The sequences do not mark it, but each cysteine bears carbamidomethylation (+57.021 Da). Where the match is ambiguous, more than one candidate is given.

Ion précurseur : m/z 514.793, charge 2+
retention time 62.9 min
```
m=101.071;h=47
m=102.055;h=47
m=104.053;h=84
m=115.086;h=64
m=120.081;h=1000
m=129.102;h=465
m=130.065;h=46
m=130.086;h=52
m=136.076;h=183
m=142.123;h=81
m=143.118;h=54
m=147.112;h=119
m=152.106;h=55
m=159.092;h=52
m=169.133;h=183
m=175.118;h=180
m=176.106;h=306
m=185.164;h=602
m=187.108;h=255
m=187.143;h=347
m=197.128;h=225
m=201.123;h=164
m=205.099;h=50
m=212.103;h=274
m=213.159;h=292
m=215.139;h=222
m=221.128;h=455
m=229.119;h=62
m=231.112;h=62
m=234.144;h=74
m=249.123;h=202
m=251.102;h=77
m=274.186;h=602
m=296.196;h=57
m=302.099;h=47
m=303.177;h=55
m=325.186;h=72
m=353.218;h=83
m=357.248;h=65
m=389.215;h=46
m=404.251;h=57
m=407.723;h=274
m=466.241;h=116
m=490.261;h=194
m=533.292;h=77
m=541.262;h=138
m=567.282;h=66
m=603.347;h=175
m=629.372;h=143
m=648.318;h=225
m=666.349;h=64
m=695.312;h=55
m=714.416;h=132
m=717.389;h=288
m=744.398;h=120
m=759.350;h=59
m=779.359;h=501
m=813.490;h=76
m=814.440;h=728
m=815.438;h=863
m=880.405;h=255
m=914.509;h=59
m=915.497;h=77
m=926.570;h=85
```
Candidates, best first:
  LTPNITDVR, 0.99
PTMs: none
Identified fragments:
175.12,y1
187.14,a2
197.13,b2-18
215.14,b2
274.19,y2
325.19,internal PNI
389.22,y3
407.72,y7^2+
490.26,y4
541.26,internal PNITD
603.35,y5
717.39,y6
814.44,y7
915.50,y8
Probably mixed in: IVADGVNALR, 2+, precursor 514.30. Ions: b2 213.16, y6 629.37, y7 744.40, y8 815.44, y9 914.51

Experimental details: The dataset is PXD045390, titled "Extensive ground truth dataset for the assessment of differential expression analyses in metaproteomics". Cleaved with trypsin. Acquired on Orbitrap Exploris 480 with HCD.